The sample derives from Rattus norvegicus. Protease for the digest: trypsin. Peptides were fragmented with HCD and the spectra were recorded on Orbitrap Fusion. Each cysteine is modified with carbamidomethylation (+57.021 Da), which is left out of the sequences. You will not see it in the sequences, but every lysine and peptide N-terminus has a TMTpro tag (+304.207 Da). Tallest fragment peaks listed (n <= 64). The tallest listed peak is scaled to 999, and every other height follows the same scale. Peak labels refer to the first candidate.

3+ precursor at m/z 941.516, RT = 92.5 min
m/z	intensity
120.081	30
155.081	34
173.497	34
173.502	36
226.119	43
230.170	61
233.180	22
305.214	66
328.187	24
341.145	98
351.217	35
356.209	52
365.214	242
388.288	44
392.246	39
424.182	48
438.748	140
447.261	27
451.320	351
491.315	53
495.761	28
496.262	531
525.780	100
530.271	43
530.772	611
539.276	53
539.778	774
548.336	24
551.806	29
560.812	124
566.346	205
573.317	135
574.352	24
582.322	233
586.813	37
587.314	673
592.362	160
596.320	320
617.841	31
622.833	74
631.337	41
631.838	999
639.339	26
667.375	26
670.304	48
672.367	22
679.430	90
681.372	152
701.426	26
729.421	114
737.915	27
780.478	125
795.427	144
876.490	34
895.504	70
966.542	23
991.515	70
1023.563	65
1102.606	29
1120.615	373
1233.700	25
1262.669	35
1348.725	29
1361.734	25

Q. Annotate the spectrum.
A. 451.320 y1 | 566.346 y2 | 679.430 y3 | 780.478 y4 | 895.504 y5 | 966.542 y6 | 1023.563 y7 | 1120.615 y8 | 560.812 y8++ | 1233.700 y9 | 1348.725 y10 | 392.246 b1 | 491.315 b2 | 592.362 b3 | 729.421 b4 | 365.214 b4++ | 876.490 b5 | 438.748 b5++ | 991.515 b6 | 496.262 b6++ | 539.778 b7++ | 596.320 b8++ | 1262.669 b9 | 631.838 b9++ | 1361.734 b10 | 681.372 b10++ | 737.915 b11++ | 795.427 b12++ | 548.336 y2-H2O | 1102.606 y8-H2O | 551.806 y8-H2O++ | 574.352 b3-H2O | 356.209 b4-H2O++ | 530.772 b7-H2O++ | 587.314 b8-H2O++ | 622.833 b9-H2O++ | 672.367 b10-H2O++ | 701.426 a4 | 155.081 internal PG | 226.119 internal PGA | 328.187 internal VID | 341.145 internal PGAD | 120.081 imm(F) | 305.214 whole tag

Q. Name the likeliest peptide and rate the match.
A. SVTHFDSLAVIDIPGADTLDK
Reliability: 0.99
Alternative assignments: none close

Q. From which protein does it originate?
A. Long-chain-fatty-acid--CoA ligase 4 (Acsl4, O35547), residues 61 to 81.

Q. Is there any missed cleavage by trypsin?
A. None were missed.

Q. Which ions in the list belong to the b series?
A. b1, b2, b3, b4, b5, b6, b7, b8, b9, b10, b11 and b12.

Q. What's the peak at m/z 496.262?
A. The annotation at m/z 496.262 is b6++, which stands for the first 6 residues (SVTHFD), charge 2+.